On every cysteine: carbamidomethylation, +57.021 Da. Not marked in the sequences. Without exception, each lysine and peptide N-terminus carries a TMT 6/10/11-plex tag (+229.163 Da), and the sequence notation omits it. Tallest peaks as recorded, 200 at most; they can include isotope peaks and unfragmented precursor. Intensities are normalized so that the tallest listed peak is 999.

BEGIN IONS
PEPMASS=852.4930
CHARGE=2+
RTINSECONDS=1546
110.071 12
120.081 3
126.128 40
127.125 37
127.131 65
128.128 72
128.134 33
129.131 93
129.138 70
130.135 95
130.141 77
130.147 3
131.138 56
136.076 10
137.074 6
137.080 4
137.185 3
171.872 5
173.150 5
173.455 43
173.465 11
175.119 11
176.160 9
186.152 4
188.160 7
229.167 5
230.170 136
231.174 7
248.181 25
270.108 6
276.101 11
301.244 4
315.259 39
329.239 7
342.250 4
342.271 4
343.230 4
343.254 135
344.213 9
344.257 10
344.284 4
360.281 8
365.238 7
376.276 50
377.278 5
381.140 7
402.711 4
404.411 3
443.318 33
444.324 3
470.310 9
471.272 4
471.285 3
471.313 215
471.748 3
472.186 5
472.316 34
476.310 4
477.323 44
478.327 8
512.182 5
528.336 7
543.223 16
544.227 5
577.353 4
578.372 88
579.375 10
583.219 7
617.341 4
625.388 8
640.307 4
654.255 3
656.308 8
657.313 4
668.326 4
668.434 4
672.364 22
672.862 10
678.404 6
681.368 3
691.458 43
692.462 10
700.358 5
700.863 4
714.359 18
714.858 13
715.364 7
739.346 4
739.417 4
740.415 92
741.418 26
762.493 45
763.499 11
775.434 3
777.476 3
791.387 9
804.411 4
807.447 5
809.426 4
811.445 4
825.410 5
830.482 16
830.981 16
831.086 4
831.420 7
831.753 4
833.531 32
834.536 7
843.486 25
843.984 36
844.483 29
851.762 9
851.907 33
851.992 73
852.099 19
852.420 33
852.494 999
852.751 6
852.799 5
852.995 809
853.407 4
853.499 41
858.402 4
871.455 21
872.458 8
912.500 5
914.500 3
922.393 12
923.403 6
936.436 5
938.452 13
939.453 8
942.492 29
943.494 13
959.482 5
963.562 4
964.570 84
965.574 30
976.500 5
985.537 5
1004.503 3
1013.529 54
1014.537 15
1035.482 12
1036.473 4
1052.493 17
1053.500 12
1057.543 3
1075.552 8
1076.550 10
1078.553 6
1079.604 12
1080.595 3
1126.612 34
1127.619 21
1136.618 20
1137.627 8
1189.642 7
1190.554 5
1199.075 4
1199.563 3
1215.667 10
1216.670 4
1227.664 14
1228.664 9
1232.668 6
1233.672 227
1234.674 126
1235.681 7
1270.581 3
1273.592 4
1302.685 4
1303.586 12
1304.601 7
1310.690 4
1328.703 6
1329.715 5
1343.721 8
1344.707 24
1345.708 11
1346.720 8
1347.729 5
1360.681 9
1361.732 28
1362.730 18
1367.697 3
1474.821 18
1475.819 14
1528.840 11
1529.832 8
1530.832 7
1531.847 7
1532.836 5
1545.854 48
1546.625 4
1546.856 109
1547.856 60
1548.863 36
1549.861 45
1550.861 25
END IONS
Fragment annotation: 376.276 y1 +K; 477.323 y2 +T; 578.372 y3 +T; 691.458 y4 +I; 762.493 y5 +A; 833.531 y6 +A; 964.570 y7 +M; 1079.604 y8 +D; 1136.618 y9 +G; 1233.672 y10 +P; 617.341 y10^2; 1361.732 y11 +Q; 681.368 y11^2; 343.254 b1 +L; 471.313 b2 +Q; 625.388 b4 +PG; 740.415 b5 +D; 871.455 b6 +M; 942.492 b7 +A; 1013.529 b8 +A; 1126.612 b9 +I; 1227.664 b10 +T; 1328.703 b11 +T; 1215.667 y10-18; 1343.721 y11-18; 1344.707 y11-17; 672.364 y11-18^2; 1310.690 b11-18; 315.259 a1; 443.318 a2; 914.500 a7; 985.537 a8; 843.486 p-18^2; 843.984 p-17^2; 852.494 p^2; 270.108 int PGD; 472.186 int PGDMA; 543.223 int PGDMAA; 230.170 tag ion; 126.128 reporter ion; 127.125 reporter ion; 127.131 reporter ion; 128.128 reporter ion; 128.134 reporter ion; 129.131 reporter ion; 129.138 reporter ion; 130.135 reporter ion; 130.141 reporter ion; 130.147 reporter ion; 131.138 reporter ion; 231.174 tag ion isotope; 344.257 b1 isotope; 377.278 y1 isotope; 444.324 a2 isotope; 472.316 b2 isotope; 478.327 y2 isotope; 544.227 int PGDMAA isotope; 579.375 y3 isotope; 672.862 y11-18^2 isotope; 692.462 y4 isotope; 741.418 b5 isotope; 763.499 y5 isotope; 834.536 y6 isotope; 844.483 p-17^2 isotope; 852.995 p^2 isotope; 853.499 p^2 2nd isotope; 872.458 b6 isotope; 943.494 b7 isotope; 965.574 y7 isotope; 1014.537 b8 isotope; 1127.619 b9 isotope; 1137.627 y9 isotope; 1216.670 y10-18 isotope; 1228.664 b10 isotope; 1234.674 y10 isotope; 1235.681 y10 2nd isotope; 1329.715 b11 isotope; 1345.708 y11-17 isotope; 1346.720 y11-17 2nd isotope; 1347.729 y11-17 3rd isotope; 1362.730 y11 isotope
Candidates:
#1 LQPGDMAAITTK, probability 99%
Error: +1.2 ppm | Backbone bonds with an ion: 11 of 11 | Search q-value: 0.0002 | Source protein: Superkiller complex protein 2 (SKIC2, Q15477) | Location: 920-931 | Organism: Homo sapiens | Stretches of unproven order: none

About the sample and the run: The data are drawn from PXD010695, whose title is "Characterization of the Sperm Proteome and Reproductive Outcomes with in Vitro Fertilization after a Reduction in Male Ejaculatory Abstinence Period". Taxonomy: Homo sapiens. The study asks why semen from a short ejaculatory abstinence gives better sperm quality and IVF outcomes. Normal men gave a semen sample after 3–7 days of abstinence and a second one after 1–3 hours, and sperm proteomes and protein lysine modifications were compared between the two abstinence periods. Sample conditions: material: sperm from semen; clinical group: normal. The digesting enzyme was trypsin. Fragmentation was carried out by HCD, with Orbitrap Fusion as the instrument.